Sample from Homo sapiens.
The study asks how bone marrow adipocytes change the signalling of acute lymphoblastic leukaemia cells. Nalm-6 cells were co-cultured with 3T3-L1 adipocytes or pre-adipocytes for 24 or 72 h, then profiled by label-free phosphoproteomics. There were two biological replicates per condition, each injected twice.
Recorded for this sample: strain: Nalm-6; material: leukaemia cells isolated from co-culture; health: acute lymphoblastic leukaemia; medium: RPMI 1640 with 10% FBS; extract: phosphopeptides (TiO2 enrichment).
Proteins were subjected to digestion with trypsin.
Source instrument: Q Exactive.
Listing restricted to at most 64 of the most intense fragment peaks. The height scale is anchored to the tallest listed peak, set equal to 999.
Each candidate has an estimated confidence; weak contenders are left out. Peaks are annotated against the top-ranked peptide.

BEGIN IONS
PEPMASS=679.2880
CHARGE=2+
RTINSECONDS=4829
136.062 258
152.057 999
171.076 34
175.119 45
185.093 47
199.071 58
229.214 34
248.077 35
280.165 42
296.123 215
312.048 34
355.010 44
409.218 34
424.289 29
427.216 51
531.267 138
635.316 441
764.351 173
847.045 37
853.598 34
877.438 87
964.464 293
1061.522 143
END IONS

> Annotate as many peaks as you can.
175.119 y(1) +R, 409.218 y(3) +SF, 635.316 y(5) +PE, 764.351 y(6) +E, 877.438 y(7) +L, 964.464 y(8) +S, 1061.522 y(9) +P, 531.267 y(9)^2+, 199.071 b(2)-H3PO4, 296.123 b(3)-H3PO4, 185.093 int(PS), 427.216 int(EPSL)

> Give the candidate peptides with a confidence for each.
S[+79.9663]EPSLEPESFR (prob. 0.99)

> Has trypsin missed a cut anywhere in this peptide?
There are none.

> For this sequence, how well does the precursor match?
Theoretical m/z = 679.2872, thus error = +1.2 ppm.

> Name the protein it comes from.
Palmitoyltransferase ZDHHC5 (ZDHHC5, Q9C0B5), residues 398 to 408.